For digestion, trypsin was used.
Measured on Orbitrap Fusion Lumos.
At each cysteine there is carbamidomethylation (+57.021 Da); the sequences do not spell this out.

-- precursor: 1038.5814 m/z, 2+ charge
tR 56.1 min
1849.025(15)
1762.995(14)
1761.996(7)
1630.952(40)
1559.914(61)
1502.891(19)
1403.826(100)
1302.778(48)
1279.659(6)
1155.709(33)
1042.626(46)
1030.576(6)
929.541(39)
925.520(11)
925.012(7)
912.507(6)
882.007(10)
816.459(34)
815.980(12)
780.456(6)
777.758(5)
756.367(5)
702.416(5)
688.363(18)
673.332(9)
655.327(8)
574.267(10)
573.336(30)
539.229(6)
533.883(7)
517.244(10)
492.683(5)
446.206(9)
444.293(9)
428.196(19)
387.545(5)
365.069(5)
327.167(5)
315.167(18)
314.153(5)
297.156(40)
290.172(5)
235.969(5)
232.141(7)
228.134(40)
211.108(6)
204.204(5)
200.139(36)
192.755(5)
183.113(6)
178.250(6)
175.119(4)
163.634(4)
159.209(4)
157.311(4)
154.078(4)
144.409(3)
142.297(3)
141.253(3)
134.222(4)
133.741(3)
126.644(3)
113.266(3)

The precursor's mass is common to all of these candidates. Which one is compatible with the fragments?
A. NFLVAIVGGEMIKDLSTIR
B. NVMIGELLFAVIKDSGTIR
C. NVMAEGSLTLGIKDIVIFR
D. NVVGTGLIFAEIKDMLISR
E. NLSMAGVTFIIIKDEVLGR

Answer: E (NLSMAGVTFIIIKDEVLGR). The b and y ion matches total 1 for A, 1 for B, 1 for C, 1 for D and 26 for E.

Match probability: 0.99
Interpreted peaks:
175.119,y1
232.141,y2
444.293,y4
573.336,y5
688.363,y6
816.459,y7
929.541,y8
1042.626,y9
1155.709,y10
1302.778,y11
1403.826,y12
702.416,y12++
1502.891,y13
1559.914,y14
780.456,y14++
1630.952,y15
815.980,y15++
1761.996,y16
1849.025,y17
925.012,y17++
228.134,b2
315.167,b3
446.206,b4
517.244,b5
574.267,b6
673.332,b7
912.507,y8-NH3
211.108,b2-NH3
297.156,b3-H2O
428.196,b4-H2O
655.327,b7-H2O
756.367,b8-H2O
200.139,a2
925.520,y17++ iso1